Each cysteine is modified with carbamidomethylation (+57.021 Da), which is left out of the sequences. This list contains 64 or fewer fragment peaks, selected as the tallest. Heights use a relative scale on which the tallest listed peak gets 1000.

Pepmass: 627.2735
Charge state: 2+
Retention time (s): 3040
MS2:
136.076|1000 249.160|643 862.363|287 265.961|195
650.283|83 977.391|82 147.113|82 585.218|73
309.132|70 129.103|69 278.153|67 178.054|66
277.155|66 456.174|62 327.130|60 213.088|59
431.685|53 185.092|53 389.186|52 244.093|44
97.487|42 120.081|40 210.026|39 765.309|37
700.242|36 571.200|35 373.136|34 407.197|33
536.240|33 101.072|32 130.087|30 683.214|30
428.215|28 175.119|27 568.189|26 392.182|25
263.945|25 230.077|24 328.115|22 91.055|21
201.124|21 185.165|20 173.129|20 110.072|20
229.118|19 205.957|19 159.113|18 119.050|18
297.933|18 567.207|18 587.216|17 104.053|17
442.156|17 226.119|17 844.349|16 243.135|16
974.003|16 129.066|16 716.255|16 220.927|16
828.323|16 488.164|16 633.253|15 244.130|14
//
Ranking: {"YIDPDNEEMK": "confident"}
PTMs: none | Monoisotopic mass: 1252.5282 Da | Error: +3.4 ppm | Backbone bonds with an ion: 8 of 9 | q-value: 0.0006 | Measured neutral mass: 1252.532 Da | Stretches of unproven order: Y1-I2
Interpreted peaks:
mz,ion
104.053,Imm-M
129.103,y1-18
130.087,y1-17
136.076,Imm-Y
147.113,y1
185.092,DP-28 internal
201.124,ID-28 internal
213.088,DP internal
229.118,ID internal
230.077,DN internal
244.093,NE internal
249.160,a2
277.155,b2
278.153,y2
327.130,PDN internal
328.115,DPD internal
373.136,NEE internal
389.186,y3-18
392.182,b3
407.197,y3
431.685,y7^2+
442.156,DPDN internal
456.174,PDNE internal
488.164,DNEE internal
536.240,y4
585.218,PDNEE internal
633.253,y5-17
650.283,y5
716.255,PDNEEM internal
765.309,y6
844.349,y7-18
862.363,y7
977.391,y8

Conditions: Recorded for this sample: organism: Montipora capitata; material: coral tissue and skeletal matrix. Proteins were subjected to digestion with trypsin. Spectra from Q Exactive, fragmentation method HCD.